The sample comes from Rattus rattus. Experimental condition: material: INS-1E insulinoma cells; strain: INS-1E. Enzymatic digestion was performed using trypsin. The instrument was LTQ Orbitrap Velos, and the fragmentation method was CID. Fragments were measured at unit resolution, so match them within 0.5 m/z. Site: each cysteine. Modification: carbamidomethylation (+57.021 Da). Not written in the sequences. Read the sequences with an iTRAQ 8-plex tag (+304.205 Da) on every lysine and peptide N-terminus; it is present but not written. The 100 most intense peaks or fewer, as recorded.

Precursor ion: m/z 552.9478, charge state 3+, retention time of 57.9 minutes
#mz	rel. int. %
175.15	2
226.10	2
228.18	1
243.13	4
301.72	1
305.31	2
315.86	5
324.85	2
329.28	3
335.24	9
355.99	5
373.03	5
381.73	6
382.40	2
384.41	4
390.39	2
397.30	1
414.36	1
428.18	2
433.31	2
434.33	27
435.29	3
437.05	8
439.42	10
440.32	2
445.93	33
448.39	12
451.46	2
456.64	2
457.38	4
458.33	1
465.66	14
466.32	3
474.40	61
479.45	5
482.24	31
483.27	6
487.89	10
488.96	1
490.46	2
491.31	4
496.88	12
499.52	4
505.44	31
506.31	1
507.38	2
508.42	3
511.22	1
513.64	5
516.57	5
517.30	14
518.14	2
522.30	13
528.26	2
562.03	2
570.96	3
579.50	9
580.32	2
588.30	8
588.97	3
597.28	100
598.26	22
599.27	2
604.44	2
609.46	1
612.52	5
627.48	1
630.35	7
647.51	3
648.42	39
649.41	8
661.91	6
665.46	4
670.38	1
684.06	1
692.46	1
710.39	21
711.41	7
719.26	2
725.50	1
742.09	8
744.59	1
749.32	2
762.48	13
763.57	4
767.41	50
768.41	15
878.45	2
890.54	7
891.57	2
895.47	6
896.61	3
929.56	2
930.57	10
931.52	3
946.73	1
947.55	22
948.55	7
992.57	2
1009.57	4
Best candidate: ETLNQGLDFCR - almost certain
Modifications: only the fixed ones; Theoretical neutral mass: 1655.8244 Da; Precursor error: -1.7 ppm; Matched intensity: 75%; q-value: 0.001; Protein match: Lanosterol synthase (Lss, P48450); Residues: 559-569
What each peak is: 175.15 (y1), 335.24 (y2), 384.41 (y6 2+), 434.33 (b1), 435.29 (b1 M+1), 437.05 (b5-H2O 2+), 439.42 (y7-H2O 2+), 445.93 (b5 2+), 448.39 (y7 2+), 474.40 (b6 2+), 482.24 (y3), 483.27 (y3 M+1), 505.44 (y8 2+), 517.30 (b2-H2O), 518.14 (b2-H2O M+1), 579.50 (b8-H2O 2+), 597.28 (y4), 598.26 (y4 M+1), 612.52 (y10 2+), 648.42 (b3), 649.41 (b3 M+1), 661.91 (b9 2+), 710.39 (y5), 711.41 (y5 M+1), 762.48 (b4), 763.57 (b4 M+1), 767.41 (y6), 768.41 (y6 M+1), 878.45 (y7-NH3), 890.54 (b5), 891.57 (b5 M+1), 895.47 (y7), 896.61 (y7 M+1), 930.57 (b6-NH3), 931.52 (b6-NH3 M+1), 947.55 (b6), 948.55 (b6 M+1), 1009.57 (y8)